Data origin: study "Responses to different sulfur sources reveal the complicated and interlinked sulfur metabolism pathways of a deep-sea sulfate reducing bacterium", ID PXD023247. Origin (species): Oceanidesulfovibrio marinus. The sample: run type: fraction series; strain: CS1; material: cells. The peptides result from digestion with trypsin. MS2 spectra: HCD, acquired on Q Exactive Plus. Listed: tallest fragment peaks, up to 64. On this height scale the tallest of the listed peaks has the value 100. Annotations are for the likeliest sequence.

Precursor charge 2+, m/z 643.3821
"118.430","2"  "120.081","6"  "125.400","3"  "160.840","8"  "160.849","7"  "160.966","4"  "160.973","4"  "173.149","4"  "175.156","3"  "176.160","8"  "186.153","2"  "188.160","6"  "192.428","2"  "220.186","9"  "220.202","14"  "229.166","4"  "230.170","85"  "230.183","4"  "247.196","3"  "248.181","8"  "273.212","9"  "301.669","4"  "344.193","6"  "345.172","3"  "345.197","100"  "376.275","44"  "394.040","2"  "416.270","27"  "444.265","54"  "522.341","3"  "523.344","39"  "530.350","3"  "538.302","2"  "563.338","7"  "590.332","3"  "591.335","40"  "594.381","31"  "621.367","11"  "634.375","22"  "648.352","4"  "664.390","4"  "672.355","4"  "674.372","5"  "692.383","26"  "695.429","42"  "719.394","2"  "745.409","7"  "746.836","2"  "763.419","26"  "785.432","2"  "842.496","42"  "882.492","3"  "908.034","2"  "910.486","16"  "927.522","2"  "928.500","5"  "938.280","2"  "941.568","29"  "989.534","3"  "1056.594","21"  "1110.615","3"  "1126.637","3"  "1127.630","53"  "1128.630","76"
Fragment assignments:
m/z 376.275: y1
m/z 523.344: y2
m/z 594.381: y3
m/z 695.429: y4
m/z 842.496: y5
m/z 941.568: y6
m/z 345.197: b1
m/z 444.265: b2
m/z 591.335: b3
m/z 692.383: b4
m/z 763.419: b5
m/z 910.486: b6
m/z 674.372: b4-H2O
m/z 745.409: b5-H2O
m/z 416.270: a2
m/z 563.338: a3
m/z 664.390: a4
m/z 882.492: a6
m/z 634.375: p-H2O²⁺
m/z 120.081: imm F
m/z 230.170: whole tag
Candidate sequences:
1) [TMT6plex]-DVFTAFK[TMT6plex] 99%
Mods: a TMT 6/10/11-plex tag on the N-terminus and a TMT 6/10/11-plex tag on K7; Precursor mass error: +1.0 ppm; Explained intensity: 67%; Backbone bonds with an ion: 6 of 6; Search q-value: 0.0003; Observed mass: 1284.750 Da